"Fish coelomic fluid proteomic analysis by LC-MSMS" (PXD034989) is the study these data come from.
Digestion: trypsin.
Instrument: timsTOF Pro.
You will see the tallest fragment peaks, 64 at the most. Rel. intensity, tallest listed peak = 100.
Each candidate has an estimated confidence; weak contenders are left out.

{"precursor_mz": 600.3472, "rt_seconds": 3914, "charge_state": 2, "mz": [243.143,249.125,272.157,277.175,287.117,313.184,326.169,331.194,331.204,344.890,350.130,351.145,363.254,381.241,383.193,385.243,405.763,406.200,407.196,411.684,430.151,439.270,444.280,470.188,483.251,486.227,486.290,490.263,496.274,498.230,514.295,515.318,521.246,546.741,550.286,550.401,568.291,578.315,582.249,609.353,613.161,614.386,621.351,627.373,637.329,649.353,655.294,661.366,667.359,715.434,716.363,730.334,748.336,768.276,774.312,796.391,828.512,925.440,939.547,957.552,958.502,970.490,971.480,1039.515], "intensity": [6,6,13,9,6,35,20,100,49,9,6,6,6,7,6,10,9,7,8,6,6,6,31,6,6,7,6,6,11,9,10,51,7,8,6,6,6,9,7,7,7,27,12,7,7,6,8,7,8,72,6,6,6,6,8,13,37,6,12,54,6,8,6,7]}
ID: EIELTVALPSK
Match confidence: 99%
Elemental formula: C54H94N12O18; Calculated mass: 1198.6809 Da; Precursor mass error: -0.9 ppm; Backbone bonds with an ion: 7 of 10; Measured neutral mass: 1198.680 Da
Fragment annotation:
y3 +PSK: 331.194
y4 +L: 444.280
y5 +A: 515.318
y6 +V: 614.386
y7 +T: 715.434
y8 +L: 828.512
y9 +E: 957.552
y3-H2O: 313.184
y8-H2O++: 405.763
y9-H2O: 939.547
b5-H2O: 568.291
b6-H2O: 667.359
int(LTVA): 385.243